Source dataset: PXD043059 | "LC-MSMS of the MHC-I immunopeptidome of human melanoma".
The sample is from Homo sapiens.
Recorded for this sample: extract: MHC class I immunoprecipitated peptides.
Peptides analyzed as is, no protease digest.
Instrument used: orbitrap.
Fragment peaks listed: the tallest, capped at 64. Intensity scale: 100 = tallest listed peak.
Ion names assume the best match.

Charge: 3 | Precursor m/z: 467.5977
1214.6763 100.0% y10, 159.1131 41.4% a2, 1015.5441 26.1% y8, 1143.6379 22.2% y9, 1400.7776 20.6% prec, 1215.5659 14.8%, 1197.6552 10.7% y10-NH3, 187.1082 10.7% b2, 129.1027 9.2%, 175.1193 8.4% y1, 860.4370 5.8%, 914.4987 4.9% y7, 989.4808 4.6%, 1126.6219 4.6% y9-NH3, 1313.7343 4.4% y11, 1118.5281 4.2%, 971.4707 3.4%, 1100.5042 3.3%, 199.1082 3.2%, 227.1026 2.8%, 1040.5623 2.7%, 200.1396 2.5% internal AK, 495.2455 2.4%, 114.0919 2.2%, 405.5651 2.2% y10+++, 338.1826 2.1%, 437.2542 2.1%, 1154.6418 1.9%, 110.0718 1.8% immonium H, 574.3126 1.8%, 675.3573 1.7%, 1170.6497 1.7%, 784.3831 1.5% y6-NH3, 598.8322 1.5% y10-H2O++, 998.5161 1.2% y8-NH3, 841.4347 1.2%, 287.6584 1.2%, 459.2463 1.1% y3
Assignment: SVAKTLGREFHR 99%
Precursor error: +2.0 ppm | Protein: Lon protease homolog 2, peroxisomal (LONP2, Q86WA8) | Location: 387-398 | Organism: Homo sapiens | Stretches of unproven order: L6-E9, F10-H11